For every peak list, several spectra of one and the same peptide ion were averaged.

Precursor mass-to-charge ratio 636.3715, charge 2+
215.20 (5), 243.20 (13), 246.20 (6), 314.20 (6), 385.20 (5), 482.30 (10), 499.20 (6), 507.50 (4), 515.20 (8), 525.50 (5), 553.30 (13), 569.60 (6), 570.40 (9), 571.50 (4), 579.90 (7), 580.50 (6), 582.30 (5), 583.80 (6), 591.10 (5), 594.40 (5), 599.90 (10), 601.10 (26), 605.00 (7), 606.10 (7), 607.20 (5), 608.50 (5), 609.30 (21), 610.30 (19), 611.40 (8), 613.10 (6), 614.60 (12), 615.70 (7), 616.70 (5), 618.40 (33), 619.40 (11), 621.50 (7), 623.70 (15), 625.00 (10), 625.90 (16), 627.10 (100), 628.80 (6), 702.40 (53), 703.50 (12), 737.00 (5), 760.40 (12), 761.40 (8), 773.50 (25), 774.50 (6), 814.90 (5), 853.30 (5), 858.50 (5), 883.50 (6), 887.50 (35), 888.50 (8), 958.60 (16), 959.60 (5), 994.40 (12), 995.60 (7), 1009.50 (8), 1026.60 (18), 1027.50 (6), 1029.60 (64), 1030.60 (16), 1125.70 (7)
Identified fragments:
215.20: a_2
243.20: b_2
246.20: y_2
314.20: b_3
385.20: b_4
482.30: b_5-NH3
499.20: b_5
553.30: b_6-NH3
570.40: b_6
571.50: b_6 isotope
579.90: y_11^2+
627.10: precursor-H2O^2+
702.40: y_6
703.50: y_6 isotope
773.50: y_7
774.50: y_7 isotope
887.50: y_8
888.50: y_8 isotope
958.60: y_9
959.60: y_9 isotope
1009.50: b_10-NH3
1026.60: b_10
1027.50: b_10 isotope
1029.60: y_10
1030.60: y_10 isotope
1125.70: b_11
Suggested sequence: IEAANAPFLVVK, probability 99%
Modified residues: none
Formula: C60H98N14O16
Calculated mass: 1270.7285 Da
Intensity explained: 57%
Bonds covered: 8 of 11
Taxon: Schizosaccharomyces pombe
Order not fixed by the main ion series: P7-V10

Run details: Sampled organism(s): Schizosaccharomyces pombe. Precursors were fragmented using CID. MS2 resolution: low (0.5 m/z tolerance).